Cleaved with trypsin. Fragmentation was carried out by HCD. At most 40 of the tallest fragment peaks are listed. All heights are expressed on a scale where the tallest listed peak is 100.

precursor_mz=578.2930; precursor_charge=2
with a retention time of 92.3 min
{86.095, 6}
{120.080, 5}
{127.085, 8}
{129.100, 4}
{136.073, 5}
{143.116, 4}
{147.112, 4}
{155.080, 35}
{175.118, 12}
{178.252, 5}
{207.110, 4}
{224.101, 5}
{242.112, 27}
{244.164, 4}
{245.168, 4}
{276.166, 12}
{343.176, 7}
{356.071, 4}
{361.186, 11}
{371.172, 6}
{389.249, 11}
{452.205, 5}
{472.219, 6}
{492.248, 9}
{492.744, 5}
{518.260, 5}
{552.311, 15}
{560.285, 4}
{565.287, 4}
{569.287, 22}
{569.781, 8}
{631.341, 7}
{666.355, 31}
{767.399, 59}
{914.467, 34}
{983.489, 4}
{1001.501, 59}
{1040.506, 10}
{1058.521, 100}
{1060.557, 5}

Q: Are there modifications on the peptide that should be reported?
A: None.

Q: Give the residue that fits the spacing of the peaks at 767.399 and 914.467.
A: A residue mass of 147.068, that of phenylalanine (F), matches the observed gap of 147.068.

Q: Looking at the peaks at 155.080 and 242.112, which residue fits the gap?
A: Taking the difference yields 87.032, in agreement with serine (S), residue mass 87.032.

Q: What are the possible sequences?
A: PGSFTNYITR
ID confidence: 0.99
Alternatives: none

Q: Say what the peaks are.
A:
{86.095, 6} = immonium L/I
{120.080, 5} = immonium F
{127.085, 8} = a2
{129.100, 4} = unassigned
{136.073, 5} = immonium Y
{143.116, 4} = unassigned
{147.112, 4} = unassigned
{155.080, 35} = b2
{175.118, 12} = y1
{178.252, 5} = unassigned
{207.110, 4} = unassigned
{224.101, 5} = b3-H2O
{242.112, 27} = b3
{244.164, 4} = unassigned
{245.168, 4} = unassigned
{276.166, 12} = y2
{343.176, 7} = unassigned
{356.071, 4} = unassigned
{361.186, 11} = unassigned
{371.172, 6} = b4-H2O
{389.249, 11} = y3
{452.205, 5} = unassigned
{472.219, 6} = b5-H2O
{492.248, 9} = y8-H2O++
{492.744, 5} = y8-NH3++
{518.260, 5} = unassigned
{552.311, 15} = y4
{560.285, 4} = unassigned
{565.287, 4} = unassigned
{569.287, 22} = precursor-H2O++
{569.781, 8} = precursor-NH3++
{631.341, 7} = unassigned
{666.355, 31} = y5
{767.399, 59} = y6
{914.467, 34} = y7
{983.489, 4} = y8-H2O
{1001.501, 59} = y8
{1040.506, 10} = y9-H2O
{1058.521, 100} = y9
{1060.557, 5} = unassigned

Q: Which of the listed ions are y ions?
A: y1, y2, y3, y4, y5, y6, y7, y8 and y9.

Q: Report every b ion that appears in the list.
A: b2 and b3.

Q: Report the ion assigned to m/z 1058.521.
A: The peak at m/z 1058.521 is assigned to y9, which represents the last 9 residues (GSFTNYITR), charge 1+.